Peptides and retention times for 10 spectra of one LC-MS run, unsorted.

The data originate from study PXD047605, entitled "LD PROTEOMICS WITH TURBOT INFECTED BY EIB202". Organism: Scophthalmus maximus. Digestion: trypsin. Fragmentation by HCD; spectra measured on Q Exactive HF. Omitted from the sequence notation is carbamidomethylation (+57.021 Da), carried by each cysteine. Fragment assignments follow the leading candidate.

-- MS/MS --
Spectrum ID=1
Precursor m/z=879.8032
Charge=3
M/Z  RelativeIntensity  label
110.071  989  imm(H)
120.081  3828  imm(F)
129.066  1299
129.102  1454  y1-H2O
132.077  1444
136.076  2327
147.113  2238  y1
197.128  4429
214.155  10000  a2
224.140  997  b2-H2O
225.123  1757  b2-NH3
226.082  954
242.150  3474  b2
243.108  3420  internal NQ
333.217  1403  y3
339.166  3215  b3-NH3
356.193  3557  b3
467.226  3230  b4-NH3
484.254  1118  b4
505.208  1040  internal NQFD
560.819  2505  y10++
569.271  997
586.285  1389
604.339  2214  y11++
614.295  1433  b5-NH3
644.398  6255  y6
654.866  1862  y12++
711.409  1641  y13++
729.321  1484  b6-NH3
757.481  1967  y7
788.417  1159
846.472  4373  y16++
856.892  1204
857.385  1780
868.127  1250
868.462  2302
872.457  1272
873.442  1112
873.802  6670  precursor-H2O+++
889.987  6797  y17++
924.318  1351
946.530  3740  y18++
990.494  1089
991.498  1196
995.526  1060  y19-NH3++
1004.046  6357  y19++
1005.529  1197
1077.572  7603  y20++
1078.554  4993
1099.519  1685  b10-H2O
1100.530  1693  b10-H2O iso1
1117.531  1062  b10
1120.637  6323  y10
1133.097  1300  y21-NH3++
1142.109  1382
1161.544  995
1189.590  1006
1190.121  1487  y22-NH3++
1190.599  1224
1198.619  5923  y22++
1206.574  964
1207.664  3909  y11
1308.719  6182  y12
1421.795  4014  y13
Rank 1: QINQFDLSGNVITSPEHLPTLSVK
Match confidence: 0.99
RT (min): 62.0

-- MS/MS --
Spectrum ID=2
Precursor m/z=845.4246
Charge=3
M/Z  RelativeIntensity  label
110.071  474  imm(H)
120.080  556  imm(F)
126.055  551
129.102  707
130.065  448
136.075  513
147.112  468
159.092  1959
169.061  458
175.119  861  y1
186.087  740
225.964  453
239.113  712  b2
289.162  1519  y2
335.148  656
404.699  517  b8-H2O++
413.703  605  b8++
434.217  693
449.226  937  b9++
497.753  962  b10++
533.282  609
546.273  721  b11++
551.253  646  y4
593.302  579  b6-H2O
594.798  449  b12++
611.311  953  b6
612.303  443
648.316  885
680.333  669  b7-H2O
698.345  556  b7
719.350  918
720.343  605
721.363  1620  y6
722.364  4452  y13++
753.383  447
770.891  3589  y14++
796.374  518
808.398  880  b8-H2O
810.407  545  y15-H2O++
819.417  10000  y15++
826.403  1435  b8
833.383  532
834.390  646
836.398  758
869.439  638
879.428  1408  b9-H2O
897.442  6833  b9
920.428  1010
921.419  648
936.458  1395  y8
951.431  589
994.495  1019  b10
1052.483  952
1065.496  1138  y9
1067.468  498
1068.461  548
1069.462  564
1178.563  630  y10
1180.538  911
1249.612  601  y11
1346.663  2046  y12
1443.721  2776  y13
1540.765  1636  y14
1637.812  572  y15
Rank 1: THSLTASQAPPPPALESQGLFDNR
Match confidence: 0.99
Likely also present: GQWGTVCDDEWEM(+15.99)SNADVVCR (3+, m/z 844.01): b2 = 186.09; y2 = 335.15; y3 = 434.22; y4 = 533.28; y5 = 648.32; y6 = 719.35; y8 = 920.43
RT (min): 42.0

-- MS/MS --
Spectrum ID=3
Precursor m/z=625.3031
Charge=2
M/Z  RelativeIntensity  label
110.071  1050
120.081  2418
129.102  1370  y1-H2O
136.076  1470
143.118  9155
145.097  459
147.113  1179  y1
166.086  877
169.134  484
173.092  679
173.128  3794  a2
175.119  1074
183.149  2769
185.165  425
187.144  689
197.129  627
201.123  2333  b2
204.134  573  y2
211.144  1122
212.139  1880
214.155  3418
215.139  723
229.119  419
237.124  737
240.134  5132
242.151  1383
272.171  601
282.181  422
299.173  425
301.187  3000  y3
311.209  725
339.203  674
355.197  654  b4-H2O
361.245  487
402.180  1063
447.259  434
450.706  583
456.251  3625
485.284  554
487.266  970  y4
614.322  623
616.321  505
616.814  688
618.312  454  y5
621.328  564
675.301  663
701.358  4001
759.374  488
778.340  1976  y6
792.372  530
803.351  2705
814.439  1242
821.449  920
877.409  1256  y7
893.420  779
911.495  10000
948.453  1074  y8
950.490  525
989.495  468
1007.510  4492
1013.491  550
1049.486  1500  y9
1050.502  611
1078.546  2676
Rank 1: SLTAVCMWPGK
Match confidence: 0.90
RT (min): 43.6

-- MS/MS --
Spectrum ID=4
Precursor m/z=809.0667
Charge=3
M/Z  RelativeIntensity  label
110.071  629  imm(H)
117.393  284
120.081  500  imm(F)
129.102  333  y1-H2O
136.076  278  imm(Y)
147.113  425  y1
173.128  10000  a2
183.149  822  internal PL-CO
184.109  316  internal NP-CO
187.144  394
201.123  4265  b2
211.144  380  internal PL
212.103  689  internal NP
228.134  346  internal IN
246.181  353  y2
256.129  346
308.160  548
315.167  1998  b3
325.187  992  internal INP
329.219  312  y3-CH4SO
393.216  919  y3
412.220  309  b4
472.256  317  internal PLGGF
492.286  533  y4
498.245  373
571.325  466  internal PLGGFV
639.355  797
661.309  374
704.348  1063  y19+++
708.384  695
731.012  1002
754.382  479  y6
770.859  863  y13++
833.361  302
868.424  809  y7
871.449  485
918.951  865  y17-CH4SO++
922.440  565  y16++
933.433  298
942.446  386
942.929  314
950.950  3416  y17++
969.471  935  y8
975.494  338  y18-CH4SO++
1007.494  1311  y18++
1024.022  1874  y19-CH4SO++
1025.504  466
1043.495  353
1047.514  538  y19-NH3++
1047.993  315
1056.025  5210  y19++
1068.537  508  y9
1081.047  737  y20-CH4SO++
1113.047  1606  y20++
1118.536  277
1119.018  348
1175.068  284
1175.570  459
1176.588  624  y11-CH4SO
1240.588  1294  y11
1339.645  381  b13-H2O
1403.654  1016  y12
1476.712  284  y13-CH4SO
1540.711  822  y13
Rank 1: SINPLGGFVHYGDVTNDFVM(+15.99)VK
Match confidence: 0.99
RT (min): 66.3

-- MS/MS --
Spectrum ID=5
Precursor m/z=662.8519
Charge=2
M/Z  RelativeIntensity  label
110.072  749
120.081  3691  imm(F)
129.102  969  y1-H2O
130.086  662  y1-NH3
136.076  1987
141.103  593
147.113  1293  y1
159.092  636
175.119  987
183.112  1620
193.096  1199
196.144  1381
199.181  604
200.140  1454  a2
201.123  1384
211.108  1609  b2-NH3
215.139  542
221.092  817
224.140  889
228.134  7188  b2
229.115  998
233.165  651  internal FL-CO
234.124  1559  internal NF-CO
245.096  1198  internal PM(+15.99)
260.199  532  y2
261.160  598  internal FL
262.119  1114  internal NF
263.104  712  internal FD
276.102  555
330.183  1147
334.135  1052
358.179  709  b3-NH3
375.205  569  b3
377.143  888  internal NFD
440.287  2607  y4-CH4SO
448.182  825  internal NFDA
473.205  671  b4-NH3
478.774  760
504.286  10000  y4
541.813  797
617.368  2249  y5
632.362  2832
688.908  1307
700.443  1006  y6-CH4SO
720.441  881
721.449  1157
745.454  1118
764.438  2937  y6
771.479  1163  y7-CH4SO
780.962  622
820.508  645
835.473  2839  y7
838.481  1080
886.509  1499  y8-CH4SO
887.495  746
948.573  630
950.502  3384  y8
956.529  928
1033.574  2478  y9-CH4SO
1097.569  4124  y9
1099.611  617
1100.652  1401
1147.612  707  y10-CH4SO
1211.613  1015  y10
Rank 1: INFDAFLPM(+15.99)LK
Match confidence: 0.99
RT (min): 74.8

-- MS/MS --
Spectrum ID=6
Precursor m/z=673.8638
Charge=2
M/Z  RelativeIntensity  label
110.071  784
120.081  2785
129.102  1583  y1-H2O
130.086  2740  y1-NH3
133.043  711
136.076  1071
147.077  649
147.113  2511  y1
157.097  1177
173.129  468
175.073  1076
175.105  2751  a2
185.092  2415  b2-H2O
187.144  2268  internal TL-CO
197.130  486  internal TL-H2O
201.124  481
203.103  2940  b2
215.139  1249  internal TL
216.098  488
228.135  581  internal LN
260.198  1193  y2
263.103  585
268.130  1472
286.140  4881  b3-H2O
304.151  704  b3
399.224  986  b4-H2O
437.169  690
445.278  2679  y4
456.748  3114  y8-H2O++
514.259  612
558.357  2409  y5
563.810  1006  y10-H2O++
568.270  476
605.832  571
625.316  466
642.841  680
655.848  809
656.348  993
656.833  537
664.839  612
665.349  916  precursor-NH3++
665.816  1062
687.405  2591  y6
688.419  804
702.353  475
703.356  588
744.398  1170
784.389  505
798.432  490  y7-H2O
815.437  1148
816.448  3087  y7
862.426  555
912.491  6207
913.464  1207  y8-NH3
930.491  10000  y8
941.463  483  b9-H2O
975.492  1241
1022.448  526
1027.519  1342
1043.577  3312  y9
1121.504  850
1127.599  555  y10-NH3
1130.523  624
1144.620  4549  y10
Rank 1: TTTLNEELGQIK
Match confidence: 0.99
RT (min): 31.6

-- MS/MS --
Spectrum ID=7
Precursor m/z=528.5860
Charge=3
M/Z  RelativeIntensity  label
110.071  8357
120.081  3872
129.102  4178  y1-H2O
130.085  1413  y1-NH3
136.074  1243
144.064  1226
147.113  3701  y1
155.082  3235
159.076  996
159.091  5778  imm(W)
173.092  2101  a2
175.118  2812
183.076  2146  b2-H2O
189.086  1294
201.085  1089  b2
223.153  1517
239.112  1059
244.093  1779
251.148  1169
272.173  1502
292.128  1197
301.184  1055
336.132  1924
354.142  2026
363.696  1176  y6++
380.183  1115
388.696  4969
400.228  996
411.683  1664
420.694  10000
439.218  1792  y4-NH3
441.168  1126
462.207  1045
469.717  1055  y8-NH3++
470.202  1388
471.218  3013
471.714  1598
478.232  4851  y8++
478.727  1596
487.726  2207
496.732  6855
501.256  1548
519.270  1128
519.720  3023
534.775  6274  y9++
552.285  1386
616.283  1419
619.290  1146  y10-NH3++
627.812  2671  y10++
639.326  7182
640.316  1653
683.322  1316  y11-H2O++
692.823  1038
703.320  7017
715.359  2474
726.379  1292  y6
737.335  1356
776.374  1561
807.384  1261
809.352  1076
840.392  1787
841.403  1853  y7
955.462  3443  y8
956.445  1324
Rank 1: EAEWINDNRPPDK
Match confidence: 0.99
RT (min): 14.0

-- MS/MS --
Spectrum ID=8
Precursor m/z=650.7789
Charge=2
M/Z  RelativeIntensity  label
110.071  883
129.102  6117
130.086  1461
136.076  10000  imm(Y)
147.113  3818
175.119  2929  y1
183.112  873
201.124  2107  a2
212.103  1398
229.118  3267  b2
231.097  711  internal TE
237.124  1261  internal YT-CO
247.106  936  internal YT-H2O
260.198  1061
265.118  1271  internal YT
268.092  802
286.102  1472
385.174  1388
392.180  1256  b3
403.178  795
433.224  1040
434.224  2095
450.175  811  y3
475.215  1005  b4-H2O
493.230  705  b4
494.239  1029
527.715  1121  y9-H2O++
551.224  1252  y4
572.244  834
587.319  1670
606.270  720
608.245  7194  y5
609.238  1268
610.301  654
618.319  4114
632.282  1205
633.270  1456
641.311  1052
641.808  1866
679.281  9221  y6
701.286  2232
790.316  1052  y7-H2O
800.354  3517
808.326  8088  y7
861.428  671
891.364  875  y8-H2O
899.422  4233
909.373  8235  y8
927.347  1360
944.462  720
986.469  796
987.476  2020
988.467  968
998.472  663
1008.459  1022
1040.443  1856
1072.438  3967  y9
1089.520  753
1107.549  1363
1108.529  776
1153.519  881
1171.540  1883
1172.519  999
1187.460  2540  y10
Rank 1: LDYTEAGTCDR
Match confidence: 0.99
RT (min): 10.7

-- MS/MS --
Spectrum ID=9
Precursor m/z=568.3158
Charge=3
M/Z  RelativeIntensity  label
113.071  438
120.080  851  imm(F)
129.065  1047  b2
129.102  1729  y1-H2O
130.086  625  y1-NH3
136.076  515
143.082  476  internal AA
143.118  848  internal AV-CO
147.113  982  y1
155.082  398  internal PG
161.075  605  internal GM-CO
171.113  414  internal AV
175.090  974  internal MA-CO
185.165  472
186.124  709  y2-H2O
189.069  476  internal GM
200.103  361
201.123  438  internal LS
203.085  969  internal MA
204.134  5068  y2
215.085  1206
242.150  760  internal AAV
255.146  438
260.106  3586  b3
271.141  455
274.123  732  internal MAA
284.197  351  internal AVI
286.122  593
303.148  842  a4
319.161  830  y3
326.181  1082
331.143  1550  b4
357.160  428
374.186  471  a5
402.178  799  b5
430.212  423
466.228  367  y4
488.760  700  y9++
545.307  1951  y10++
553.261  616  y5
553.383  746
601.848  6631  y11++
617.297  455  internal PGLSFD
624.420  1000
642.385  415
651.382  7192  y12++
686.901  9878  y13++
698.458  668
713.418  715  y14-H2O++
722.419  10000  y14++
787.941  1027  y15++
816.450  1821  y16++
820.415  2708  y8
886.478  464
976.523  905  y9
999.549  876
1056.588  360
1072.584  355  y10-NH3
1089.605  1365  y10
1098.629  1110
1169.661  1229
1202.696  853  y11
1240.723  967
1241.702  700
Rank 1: AGMAAVILRPGLSFDGK
Match confidence: 0.99
RT (min): 52.7

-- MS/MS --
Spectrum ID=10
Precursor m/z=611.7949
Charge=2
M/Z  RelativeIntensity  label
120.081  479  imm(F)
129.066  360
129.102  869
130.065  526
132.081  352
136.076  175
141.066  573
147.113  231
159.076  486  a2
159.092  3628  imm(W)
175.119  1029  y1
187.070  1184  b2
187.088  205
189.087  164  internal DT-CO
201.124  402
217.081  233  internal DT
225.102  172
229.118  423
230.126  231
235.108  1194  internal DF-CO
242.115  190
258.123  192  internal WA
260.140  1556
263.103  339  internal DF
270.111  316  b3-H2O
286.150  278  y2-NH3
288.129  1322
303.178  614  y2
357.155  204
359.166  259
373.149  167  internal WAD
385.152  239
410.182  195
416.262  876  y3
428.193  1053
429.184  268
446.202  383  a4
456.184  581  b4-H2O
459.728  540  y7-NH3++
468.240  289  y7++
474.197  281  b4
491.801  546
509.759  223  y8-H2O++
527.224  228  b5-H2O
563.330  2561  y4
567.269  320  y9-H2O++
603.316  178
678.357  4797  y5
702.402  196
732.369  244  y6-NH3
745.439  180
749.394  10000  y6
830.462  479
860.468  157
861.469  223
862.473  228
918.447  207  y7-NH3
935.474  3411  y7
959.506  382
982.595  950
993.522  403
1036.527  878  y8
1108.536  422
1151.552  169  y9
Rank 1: ADTWADFLQR
Match confidence: 0.99
RT (min): 53.1